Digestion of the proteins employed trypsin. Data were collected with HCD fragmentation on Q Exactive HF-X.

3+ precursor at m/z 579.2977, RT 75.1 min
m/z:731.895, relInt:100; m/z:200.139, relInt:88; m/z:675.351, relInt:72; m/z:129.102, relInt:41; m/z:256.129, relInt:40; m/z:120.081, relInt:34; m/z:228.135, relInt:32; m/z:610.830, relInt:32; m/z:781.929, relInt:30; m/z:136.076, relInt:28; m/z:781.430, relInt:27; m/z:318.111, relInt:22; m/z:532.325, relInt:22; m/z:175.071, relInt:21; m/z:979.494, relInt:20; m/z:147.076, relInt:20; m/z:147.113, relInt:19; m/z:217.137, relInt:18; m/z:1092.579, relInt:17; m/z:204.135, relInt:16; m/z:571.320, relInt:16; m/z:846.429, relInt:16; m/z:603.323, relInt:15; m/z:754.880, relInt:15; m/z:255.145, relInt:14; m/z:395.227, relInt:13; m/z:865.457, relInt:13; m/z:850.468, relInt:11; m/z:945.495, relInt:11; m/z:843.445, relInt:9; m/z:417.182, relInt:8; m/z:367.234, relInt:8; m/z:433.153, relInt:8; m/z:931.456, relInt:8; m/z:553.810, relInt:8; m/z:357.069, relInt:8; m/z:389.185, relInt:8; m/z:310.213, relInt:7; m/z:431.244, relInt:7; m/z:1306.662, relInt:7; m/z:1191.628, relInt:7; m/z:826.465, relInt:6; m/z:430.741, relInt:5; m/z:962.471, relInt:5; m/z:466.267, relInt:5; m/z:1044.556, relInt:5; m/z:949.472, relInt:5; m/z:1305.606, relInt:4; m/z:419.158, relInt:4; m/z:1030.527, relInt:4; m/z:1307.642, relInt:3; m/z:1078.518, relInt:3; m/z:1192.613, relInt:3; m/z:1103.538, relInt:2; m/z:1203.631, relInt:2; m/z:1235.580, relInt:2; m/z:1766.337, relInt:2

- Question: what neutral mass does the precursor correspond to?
  The expression (m/z − 1.00728) × 3 evaluates to 1734.871 Da.

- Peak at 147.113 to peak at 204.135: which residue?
  They sit 57.022 apart, and that matches glycine (G) (residue mass 57.021).

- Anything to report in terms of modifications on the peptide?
  No, none.

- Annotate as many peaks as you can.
  - 147.11: y1 +K
- 204.14: y2 +G
- 603.32: y6
- 865.46: y8 +YV
- 979.49: y9 +N
- 1092.58: y10 +L
- 754.88: y14++
- 228.14: b2 +NI
- 129.10: y1-H2O
- 962.47: y9-NH3
- 200.14: a2
- 318.11: int AMD
- 417.18: int AMDV
- 136.08: imm Y

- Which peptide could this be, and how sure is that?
  NIAMDVLNYVGRADGK
Conf.: confident